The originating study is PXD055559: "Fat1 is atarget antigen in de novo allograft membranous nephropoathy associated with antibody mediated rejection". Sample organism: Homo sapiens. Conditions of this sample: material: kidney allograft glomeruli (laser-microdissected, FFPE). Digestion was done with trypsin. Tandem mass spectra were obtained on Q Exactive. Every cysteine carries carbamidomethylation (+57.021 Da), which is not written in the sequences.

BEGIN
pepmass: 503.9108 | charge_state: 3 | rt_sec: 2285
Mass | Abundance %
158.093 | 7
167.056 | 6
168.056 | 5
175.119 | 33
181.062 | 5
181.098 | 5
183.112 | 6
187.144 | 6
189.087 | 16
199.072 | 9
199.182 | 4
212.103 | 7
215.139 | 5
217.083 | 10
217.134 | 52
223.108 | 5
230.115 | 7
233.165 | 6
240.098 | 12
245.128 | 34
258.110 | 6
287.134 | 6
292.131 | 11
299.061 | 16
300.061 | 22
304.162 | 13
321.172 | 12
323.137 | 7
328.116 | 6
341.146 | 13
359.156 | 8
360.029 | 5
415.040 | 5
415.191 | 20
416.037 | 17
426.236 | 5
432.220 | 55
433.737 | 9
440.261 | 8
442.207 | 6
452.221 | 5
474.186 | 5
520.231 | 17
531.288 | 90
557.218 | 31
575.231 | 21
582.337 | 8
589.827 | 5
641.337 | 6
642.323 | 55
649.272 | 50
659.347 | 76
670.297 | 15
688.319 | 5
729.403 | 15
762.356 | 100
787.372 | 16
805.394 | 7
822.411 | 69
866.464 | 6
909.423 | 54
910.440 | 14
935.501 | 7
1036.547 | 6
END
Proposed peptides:
#1 DTEQTLYQVQER, almost certain
Modifications: none; Theoretical neutral mass: 1508.7107 Da; Precursor error: -0.1 ppm; Share of listed intensity explained: 54%; Cleavages seen: 9 of 11; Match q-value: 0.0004; Protein match: Laminin subunit beta-2 (LAMB2, P55268); Location: 1634-1645; Organism: Homo sapiens; Measured neutral mass: 1508.711 Da
Peak annotations:
y1-17	158.09
y1	175.12
int TL-28	187.14
a2	189.09
b2-18	199.07
int QT-18	212.10
int TL	215.14
b2	217.08
int QT	230.12
int EQ-18	240.10
int EQ	258.11
y2-17	287.13
int YQ	292.13
y2	304.16
y5-18^2	321.17
b3-18	328.12
int TEQ-18	341.15
int TEQ	359.16
y3-17	415.19
y3	432.22
b4	474.19
y4	531.29
b5-18	557.22
b5	575.23
y5-18	641.34
y5-17	642.32
y5	659.35
b6	688.32
y6	822.41
y7	935.50
y8	1036.55